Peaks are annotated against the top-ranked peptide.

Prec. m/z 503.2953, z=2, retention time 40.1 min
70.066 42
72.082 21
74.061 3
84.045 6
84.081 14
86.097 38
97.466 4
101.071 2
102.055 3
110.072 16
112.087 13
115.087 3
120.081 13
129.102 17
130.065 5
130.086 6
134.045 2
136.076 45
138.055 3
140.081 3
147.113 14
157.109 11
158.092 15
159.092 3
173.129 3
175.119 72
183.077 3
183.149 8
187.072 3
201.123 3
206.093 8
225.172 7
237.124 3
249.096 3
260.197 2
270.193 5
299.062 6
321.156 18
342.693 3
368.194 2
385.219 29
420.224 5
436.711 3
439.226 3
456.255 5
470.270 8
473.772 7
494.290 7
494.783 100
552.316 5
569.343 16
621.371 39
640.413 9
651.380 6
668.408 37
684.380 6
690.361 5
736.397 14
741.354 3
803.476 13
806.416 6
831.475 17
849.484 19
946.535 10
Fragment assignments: 175.12 -> y1 +R; 621.37 -> y5; 736.40 -> y6 +D; 849.48 -> y7 +L; 270.19 -> b2 +RL; 385.22 -> b3 +D; 456.26 -> b4 +A; 569.34 -> b5 +I; 668.41 -> b6 +V; 831.48 -> b7 +Y; 157.11 -> y1-H2O; 158.09 -> y1-NH3; 321.16 -> y2-NH3; 420.22 -> y3-NH3; 368.19 -> b3-NH3; 439.23 -> b4-NH3; 552.32 -> b5-NH3; 651.38 -> b6-NH3; 640.41 -> a6; 803.48 -> a7; 494.29 -> p-H2O²⁺; 494.78 -> p-NH3²⁺; 187.07 -> DA internal; 72.08 -> immonium V; 86.10 -> immonium L/I; 112.09 -> immonium R-NH3; 136.08 -> immonium Y
Putative peptide: RLDAIVYR
Conf.: near certain, 99%
Molecular formula: C45H76N14O12
Theoretical neutral mass: 1004.5767 Da
Matched intensity: 69%
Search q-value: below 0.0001
Source protein: Small ribosomal subunit protein uS4 (rpsD, A0ABX6EM58)
Position in protein: 95-102
Residues whose order the peaks leave open: none

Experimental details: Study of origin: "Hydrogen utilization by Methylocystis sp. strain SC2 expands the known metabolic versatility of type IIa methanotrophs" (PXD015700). The sample was obtained from Methylocystis hydrogenophila. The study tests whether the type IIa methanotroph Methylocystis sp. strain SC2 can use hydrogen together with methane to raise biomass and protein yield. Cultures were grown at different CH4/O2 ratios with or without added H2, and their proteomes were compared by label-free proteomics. Experimental condition: strain: SC2; material: cells. Protease for the digest: trypsin. Acquisition was done on Q Exactive.